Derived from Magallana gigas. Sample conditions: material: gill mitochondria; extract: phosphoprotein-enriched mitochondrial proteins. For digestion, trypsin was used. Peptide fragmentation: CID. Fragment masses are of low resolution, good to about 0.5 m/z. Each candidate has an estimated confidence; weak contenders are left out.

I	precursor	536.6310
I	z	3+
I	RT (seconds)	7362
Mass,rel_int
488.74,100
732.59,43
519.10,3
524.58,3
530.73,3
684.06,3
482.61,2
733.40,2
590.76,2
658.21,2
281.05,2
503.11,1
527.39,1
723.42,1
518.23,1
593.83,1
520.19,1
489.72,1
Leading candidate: GSPSVIFEDIFIRK, 0.60; alternatively something unlisted, 0.40
Precursor neutral mass: 1606.871 Da
Annotation: y12^3 (488.74), parent-H2O^3 (530.73), y11^2 (684.06), y12^2 (732.59)